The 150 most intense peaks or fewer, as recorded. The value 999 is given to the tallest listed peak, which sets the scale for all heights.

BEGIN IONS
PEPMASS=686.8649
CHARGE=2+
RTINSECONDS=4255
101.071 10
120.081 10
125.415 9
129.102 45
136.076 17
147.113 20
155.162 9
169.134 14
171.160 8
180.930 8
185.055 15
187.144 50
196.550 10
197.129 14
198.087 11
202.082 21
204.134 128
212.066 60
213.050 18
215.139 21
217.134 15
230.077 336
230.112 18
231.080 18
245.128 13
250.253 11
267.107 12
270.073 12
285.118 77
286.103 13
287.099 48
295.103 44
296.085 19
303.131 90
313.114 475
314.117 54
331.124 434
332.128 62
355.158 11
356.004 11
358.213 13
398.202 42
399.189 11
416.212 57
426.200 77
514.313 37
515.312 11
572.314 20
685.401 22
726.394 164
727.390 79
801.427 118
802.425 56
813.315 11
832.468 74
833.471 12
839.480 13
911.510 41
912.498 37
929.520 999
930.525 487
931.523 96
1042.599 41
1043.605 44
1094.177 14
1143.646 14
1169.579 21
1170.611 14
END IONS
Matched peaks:
120.081: imm. F
129.102: y1-H2O
147.113: y1
187.144: int. TL-CO
197.129: int. TL-H2O
202.082: a2
204.134: y2
212.066: b2-H2O
213.050: b2-NH3
215.139: int. TL
217.134: int. PF-CO
230.077: b2
231.080: b2 isotope
245.128: int. PF
303.131: a3
313.114: b3-H2O
314.117: b3-H2O isotope
331.124: b3
332.128: b3 isotope
358.213: int. LPF
398.202: y4-H2O
399.189: y4-NH3
416.212: y4
426.200: b4-H2O
514.313: int. PFLR
515.312: int. PFLR isotope
572.314: y5
726.394: int. PFLRPD
832.468: y7
833.471: y7 isotope
911.510: y8-H2O
912.498: y8-NH3
929.520: y8
930.525: y8 isotope
931.523: y8 2nd isotope
1042.599: y9
1043.605: y9 isotope
1143.646: y10
1169.579: b10
Candidate peptides:
1. DNTLPFLRPDGK | high
PTMs: none
Formula: C61H97N17O19
Monoisotopic mass: 1371.7147 Da
Intensity explained: 85%
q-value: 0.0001
Source protein: S-adenosylmethionine synthase (metK, P56460)
Residues whose order the peaks leave open: D1-N2, F6-L7, P9-D10

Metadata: Bacterial cell lysates digested with trypsin, with phosphopeptide analysis; LC-MS/MS on Q Exactive and TripleTOF 5600 instruments. Experimental condition: organism: Helicobacter pylori. The proteins had been digested by trypsin.